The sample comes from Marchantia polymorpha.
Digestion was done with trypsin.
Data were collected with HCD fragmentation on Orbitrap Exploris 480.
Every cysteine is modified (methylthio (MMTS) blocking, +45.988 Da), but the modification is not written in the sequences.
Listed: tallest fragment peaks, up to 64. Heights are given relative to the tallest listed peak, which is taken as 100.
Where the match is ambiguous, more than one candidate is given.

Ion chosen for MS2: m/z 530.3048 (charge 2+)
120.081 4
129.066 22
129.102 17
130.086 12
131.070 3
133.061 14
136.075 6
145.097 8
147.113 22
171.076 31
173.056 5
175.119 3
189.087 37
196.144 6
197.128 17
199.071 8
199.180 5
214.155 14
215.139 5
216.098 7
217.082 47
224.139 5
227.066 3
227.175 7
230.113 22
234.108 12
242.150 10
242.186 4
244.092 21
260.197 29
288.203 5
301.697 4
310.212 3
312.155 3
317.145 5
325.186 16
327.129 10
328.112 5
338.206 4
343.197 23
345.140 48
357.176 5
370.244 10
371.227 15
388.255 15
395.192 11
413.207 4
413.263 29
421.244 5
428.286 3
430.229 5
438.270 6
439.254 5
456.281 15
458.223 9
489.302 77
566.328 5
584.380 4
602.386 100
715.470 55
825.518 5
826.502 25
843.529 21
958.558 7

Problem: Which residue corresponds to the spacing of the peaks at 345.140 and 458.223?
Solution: Taking the difference yields 113.083, in agreement with leucine or isoleucine (L/I), residue mass 113.084.

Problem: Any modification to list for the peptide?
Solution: Yes. Modification entry: deamidation on N2.

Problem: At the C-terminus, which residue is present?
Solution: Lysine, written K.

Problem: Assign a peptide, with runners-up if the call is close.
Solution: TN(deam)QIITQLK - 0.98

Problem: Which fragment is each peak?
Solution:
| m/z | ion |
|---|---|
| 129.102 | y1-H2O |
| 130.086 | y1-NH3 |
| 147.113 | y1 |
| 189.087 | a2 |
| 197.128 | internal-IT-H2O |
| 199.071 | b2-H2O |
| 199.180 | internal-II-CO |
| 214.155 | internal-QI-CO |
| 215.139 | internal-IT |
| 216.098 | internal-N(deam)Q-CO |
| 217.082 | b2 |
| 227.175 | internal-II |
| 230.113 | internal-TQ |
| 242.150 | internal-QI |
| 242.186 | y2-H2O |
| 244.092 | internal-N(deam)Q |
| 260.197 | y2 |
| 301.697 | y5²⁺ |
| 317.145 | a3 |
| 325.186 | internal-ITQ-H2O |
| 327.129 | b3-H2O |
| 328.112 | b3-NH3 |
| 343.197 | internal-ITQ |
| 345.140 | b3 |
| 357.176 | internal-N(deam)QI |
| 370.244 | y3-H2O |
| 371.227 | y3-NH3 |
| 388.255 | y3 |
| 413.263 | y7-H2O²⁺ |
| 430.229 | a4 |
| 456.281 | internal-QIIT |
| 458.223 | b4 |
| 489.302 | y4 |
| 584.380 | y5-H2O |
| 602.386 | y5 |
| 715.470 | y6 |
| 825.518 | y7-H2O |
| 826.502 | y7-NH3 |
| 843.529 | y7 |
| 958.558 | y8 |

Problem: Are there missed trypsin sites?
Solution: No.

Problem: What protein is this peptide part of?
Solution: Eukaryotic translation initiation factor 5B (AXG93_4242s1090, A0A176VVP8), residues 1103 to 1111 (not unique: other genes encoding it, 1).